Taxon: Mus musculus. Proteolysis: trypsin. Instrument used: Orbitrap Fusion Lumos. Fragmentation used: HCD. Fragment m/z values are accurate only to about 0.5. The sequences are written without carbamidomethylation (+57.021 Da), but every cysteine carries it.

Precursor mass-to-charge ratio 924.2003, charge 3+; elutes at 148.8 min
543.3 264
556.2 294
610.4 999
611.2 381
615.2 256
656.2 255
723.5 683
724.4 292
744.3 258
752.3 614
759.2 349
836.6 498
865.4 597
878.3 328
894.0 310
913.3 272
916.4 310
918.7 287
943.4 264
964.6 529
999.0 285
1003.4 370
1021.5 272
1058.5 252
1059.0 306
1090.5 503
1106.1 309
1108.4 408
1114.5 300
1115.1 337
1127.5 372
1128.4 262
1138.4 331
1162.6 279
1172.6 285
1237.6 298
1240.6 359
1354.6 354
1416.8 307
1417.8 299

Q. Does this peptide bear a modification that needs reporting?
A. No.

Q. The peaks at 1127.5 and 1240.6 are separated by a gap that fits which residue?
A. Difference 113.1, in line with leucine or isoleucine (L/I) (residue mass 113.1).

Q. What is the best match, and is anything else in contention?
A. GKEIDIDDVAAINPELLQLLPLRPK
How sure: confident, 99%

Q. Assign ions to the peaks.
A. 543.3 = b5 | 610.4 = y5 | 611.2 = y5 isotope | 656.2 = b6 | 723.5 = y6 | 724.4 = y6 isotope | 836.6 = y7 | 894.0 = y16++ | 943.4 = y17++ | 964.6 = y8 | 1058.5 = y19++ | 1115.1 = y20++ | 1127.5 = b11 | 1128.4 = b11 isotope | 1172.6 = y21++ | 1240.6 = b12 | 1354.6 = b13 | 1416.8 = y12 | 1417.8 = y12 isotope

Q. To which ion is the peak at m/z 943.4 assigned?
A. The ion at m/z 943.4 is y17++, corresponding to the last 17 residues (VAAINPELLQLLPLRPK), charge 2+.